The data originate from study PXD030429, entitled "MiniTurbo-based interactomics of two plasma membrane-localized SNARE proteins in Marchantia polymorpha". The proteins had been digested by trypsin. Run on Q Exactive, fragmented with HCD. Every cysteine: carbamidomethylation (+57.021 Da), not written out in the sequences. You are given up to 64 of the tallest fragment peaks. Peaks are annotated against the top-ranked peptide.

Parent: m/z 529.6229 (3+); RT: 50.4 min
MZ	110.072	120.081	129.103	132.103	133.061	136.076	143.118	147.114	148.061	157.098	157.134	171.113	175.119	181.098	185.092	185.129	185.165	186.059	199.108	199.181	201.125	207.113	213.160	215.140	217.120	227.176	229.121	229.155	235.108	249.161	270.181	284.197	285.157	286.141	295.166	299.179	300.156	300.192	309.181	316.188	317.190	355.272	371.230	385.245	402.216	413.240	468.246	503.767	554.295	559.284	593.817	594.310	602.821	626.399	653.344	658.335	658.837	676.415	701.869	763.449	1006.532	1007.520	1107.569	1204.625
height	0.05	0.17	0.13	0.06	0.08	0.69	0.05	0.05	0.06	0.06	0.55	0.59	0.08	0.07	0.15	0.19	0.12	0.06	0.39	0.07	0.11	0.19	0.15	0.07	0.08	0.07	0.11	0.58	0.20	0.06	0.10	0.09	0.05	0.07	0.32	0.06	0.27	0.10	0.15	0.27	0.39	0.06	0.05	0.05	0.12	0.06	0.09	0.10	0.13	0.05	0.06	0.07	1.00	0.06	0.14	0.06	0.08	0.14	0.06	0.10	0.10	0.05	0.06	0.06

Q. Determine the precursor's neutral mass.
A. Applying (m/z − 1.00728) × 3 yields 1585.847 Da.

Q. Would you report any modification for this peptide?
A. Negative.

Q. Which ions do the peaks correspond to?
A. 175.119 (y1 +R); 676.415 (y5); 763.449 (y6 +S); 1006.532 (y8 +NE); 503.767 (y8^2+); 1107.569 (y9 +T); 554.295 (y9^2+); 1204.625 (y10 +P); 602.821 (y10^2+); 653.344 (y11^2+ +T); 701.869 (y12^2+ +P); 468.246 (y12^3+); 185.129 (b2 +AL); 593.817 (y10-H2O^2+); 594.310 (y10-NH3^2+); 157.134 (a2); 300.156 (TPT internal); 136.076 (imm(Y))

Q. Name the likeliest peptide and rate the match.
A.
#1 ALPTPTNESPKIYR: confident, 99%